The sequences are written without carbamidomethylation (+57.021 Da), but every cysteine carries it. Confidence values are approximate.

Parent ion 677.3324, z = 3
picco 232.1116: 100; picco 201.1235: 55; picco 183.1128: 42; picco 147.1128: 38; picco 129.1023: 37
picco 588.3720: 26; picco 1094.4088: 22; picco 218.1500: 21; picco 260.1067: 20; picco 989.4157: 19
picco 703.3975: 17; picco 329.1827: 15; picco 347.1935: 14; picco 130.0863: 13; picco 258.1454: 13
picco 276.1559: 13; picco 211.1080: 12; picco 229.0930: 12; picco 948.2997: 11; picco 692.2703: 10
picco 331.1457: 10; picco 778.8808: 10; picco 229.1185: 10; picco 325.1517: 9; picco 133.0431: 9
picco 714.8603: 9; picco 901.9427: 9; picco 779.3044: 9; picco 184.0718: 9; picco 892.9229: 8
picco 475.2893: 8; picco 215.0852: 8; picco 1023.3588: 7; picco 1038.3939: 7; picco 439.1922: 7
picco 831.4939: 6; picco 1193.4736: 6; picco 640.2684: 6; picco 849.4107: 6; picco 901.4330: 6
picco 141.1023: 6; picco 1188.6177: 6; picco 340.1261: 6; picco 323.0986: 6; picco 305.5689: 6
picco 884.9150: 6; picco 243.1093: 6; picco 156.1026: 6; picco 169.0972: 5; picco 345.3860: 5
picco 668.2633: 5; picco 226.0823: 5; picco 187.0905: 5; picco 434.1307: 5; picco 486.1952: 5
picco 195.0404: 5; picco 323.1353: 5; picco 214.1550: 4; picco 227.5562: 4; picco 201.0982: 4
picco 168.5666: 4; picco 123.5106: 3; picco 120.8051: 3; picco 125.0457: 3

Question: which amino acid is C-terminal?
K, lysine.

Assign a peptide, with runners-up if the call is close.
EVNNQEQNNEKN[+0.9840]LKEAK
Probability correct: 0.99
Close rivals: nothing close

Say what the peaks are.
201.12 [a2], 147.11 [y1], 129.10 [y1-H2O], 588.37 [y5], 218.15 [y2], 703.40 [y6], 329.18 [y3-H2O], 347.19 [y3], 130.09 [y1-NH3], 211.11 [b2-H2O], 778.88 [y13-NH3^2], 229.12 [b2], 325.15 [b3-H2O], 901.94 [y15^2 13C], 892.92 [y15-NH3^2], 475.29 [y4], 439.19 [b4-H2O], 831.49 [y7], 901.43 [y15^2], 1188.62 [y10], 486.20 [internal NNQE]